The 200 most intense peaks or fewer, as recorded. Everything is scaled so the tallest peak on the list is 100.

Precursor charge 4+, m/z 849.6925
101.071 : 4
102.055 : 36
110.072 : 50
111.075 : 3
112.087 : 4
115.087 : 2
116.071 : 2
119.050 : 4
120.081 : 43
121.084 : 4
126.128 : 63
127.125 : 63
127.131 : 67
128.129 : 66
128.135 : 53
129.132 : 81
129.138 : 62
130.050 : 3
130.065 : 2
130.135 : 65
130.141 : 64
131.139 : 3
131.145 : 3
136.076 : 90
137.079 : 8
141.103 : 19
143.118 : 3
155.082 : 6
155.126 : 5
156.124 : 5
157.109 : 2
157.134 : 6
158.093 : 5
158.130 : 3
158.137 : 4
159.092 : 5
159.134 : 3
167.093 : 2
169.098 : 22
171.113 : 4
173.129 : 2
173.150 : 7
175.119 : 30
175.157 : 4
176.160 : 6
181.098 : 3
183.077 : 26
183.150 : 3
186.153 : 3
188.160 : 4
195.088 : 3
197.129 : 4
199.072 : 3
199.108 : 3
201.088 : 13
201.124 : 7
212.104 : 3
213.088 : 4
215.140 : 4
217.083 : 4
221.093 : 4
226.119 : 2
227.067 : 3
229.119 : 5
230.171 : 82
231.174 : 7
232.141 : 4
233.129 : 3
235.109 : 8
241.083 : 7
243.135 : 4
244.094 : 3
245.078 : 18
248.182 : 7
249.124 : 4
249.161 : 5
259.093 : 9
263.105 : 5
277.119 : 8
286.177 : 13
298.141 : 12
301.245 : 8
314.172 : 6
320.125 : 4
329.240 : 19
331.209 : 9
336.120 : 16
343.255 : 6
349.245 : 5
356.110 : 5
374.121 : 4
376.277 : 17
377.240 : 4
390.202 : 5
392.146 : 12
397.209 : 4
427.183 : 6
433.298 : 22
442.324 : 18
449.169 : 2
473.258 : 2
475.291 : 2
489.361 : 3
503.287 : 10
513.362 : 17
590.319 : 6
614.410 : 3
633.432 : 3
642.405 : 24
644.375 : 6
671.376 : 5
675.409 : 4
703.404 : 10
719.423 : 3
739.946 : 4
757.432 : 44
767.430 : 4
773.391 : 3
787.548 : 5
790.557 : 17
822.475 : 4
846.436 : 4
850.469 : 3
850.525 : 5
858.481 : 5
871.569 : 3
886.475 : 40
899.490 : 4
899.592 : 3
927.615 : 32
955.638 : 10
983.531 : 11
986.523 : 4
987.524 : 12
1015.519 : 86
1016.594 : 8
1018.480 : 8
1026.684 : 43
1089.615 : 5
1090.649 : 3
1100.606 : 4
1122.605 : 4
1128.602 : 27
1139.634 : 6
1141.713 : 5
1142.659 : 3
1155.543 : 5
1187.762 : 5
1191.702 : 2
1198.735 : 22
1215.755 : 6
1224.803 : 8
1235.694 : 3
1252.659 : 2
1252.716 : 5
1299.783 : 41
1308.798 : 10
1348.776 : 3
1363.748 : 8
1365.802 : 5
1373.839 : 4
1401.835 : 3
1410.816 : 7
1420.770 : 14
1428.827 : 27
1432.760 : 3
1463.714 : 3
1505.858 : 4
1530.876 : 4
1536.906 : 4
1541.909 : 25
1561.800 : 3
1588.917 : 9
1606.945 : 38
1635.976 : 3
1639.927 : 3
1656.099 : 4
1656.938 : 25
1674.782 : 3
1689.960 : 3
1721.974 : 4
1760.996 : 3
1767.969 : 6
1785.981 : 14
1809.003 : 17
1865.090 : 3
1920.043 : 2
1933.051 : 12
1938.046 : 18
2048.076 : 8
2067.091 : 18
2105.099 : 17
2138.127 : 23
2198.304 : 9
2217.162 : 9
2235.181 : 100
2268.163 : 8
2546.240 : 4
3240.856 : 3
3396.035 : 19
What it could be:
1. (+229.16)-VLAEDEELYGDFEDLETGDVHK(+229.16)GK(+229.16)	99%
Formula: C142[13C]12H238N31[15N]3O51
Mass error: +0.6 ppm
Intensity explained: 68%
Backbone bonds with an ion: 23 of 23
Organism: Homo sapiens
Order not shown by the fragments: none
Peak assignments: 102.055 immonium E, 110.072 immonium H, 111.075 immonium H isotope, 120.081 immonium F, 121.084 immonium F isotope, 126.128 reporter ion, 127.125 reporter ion, 127.131 reporter ion, 128.129 reporter ion, 128.135 reporter ion, 129.132 reporter ion, 129.138 reporter ion, 130.135 reporter ion, 130.141 reporter ion, 131.139 reporter ion, 131.145 reporter ion, 136.076 immonium Y, 137.079 immonium Y isotope, 183.077 int AE-H2O, 201.088 int AE, 201.124 int DL-CO, 215.140 int EL-CO, 217.083 int ED-CO, 221.093 int YG, 227.067 int ED-H2O, 229.119 int DL, 230.171 whole tag, 231.174 whole tag isotope, 235.109 int DF-CO, 241.083 int EE-H2O, 243.135 int EL, 245.078 int ED, 249.124 int FE-CO, 259.093 int EE, 263.105 int DF, 277.119 int FE, 301.245 a1, 314.172 int LAE, 320.125 int GDF, 329.240 b1, 336.120 int YGD, 356.110 int EDE-H2O, 374.121 int EDE, 376.277 y1, 392.146 int DFE, 433.298 y2, 442.324 b2, 449.169 int GDFE, 513.362 b3, 614.410 a4, 642.405 b4, 757.432 b5, 790.557 y3, 858.481 a6, 886.475 b6, 927.615 y4, 987.524 a7, 1015.519 b7, 1026.684 y5, 1100.606 a8, 1128.602 b8, 1141.713 y6, 1198.735 y7, 1299.783 y8, 1410.816 y9-H2O, 1428.827 y9, 1463.714 b11, 1541.909 y10, 1656.938 y11, 1767.969 y12-H2O, 1785.981 y12, 1933.051 y13, 2048.076 y14, 2105.099 y15, 2268.163 y16

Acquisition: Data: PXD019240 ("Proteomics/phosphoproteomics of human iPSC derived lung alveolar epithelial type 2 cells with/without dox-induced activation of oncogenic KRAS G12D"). In terms of species, the sample is from Homo sapiens. Conditions of this sample: strain: iPSC line with NKX2-1 GFP and SFTPC tdTomato reporters; material: iPSC-derived alveolar epithelial type 2 cells; genotype: doxycycline-inducible KRAS G12D in AAVS1; extract: whole proteome; tmt mix: doxycycline vs vehicle. The digestion used trypsin. Spectra from Q Exactive HF-X. Multiply charged fragments may be listed at their singly charged m/z, since the data were charge-deconvoluted.